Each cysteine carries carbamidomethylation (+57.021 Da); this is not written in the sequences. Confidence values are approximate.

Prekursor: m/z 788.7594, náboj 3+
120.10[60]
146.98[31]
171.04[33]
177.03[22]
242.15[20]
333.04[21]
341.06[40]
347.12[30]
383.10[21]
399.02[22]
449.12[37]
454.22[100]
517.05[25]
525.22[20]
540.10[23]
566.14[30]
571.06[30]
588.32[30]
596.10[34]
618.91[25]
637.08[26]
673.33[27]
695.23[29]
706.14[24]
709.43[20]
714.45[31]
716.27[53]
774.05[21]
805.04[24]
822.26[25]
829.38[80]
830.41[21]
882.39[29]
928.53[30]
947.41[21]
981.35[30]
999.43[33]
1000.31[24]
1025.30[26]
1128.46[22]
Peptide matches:
1) GFQGEMDLFLVQAVLQQLSLK, 90%
Modifications: none
Elemental formula: C108H174N26O31S
Error: +0.2 ppm
Organism: Drosophila melanogaster
Precursor neutral mass: 2363.256 Da
Peak assignments: {"immonium F": 120.10, "y(1)+": 146.98, "a(2)+": 177.03, "y(2)-H2O+": 242.15, "b(3)+": 333.04, "y(3)+": 347.12, "b(7)++": 383.10, "y(5)+": 588.32, "y(6)+": 716.27, "y(7)+": 829.38, "y(7)+ isotope": 830.41, "y(8)+": 928.53, "y(9)+": 999.43, "y(9)+ isotope": 1000.31, "b(9)+": 1025.30}

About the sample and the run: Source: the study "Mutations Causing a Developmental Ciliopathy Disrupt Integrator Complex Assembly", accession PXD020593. Species listed for the study: Drosophila melanogaster and Homo sapiens. Recorded for this sample: strain: S2. Proteins were cut into peptides with trypsin. What were the spectra measured on? Orbitrap Fusion. Fragments were measured at unit resolution, so match them within 0.5 m/z.